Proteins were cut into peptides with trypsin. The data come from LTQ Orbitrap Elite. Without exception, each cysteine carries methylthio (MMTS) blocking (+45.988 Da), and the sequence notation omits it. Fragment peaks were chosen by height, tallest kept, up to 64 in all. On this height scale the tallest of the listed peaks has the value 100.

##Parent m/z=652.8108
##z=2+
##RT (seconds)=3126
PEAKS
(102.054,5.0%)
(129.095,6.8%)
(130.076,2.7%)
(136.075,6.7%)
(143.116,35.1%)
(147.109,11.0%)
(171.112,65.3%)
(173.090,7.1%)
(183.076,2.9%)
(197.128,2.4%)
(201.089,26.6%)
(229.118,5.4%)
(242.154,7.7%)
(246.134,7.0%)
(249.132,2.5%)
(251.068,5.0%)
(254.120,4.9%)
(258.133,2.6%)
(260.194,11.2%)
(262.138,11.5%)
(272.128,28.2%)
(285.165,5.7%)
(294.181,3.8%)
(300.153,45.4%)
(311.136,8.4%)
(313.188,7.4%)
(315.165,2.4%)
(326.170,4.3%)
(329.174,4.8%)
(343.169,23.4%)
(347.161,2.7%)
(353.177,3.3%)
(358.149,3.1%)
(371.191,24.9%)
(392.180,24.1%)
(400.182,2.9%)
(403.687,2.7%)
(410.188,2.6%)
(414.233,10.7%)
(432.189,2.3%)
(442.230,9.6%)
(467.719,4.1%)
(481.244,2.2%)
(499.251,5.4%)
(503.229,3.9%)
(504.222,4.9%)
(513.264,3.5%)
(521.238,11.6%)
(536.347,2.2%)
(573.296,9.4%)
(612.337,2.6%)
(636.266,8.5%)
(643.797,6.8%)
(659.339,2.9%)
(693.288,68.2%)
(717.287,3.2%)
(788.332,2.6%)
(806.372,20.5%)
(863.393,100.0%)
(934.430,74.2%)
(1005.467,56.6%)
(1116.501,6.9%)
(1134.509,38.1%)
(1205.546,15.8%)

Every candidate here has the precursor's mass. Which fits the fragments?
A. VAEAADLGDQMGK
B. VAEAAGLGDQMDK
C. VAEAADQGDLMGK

Final answer: B, VAEAAGLGDQMDK. b and y ions that find a matching peak: 11 for A, 18 for B and 11 for C.

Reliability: 99%
Fragment ions:
262.138 → y2
521.238 → y4
636.266 → y5
693.288 → y6
806.372 → y7
403.687 → y7^2+
863.393 → y8
934.430 → y9
467.719 → y9^2+
1005.467 → y10
1134.509 → y11
1205.546 → y12
171.112 → b2
300.153 → b3
371.191 → b4
442.230 → b5
499.251 → b6
612.337 → b7
503.229 → y4-H2O
1116.501 → y11-H2O
481.244 → b6-H2O
143.116 → a2
414.233 → a5
173.090 → AE-CO internal
183.076 → AE-H2O internal
201.089 → AE internal
313.188 → AAGL internal
102.054 → immonium E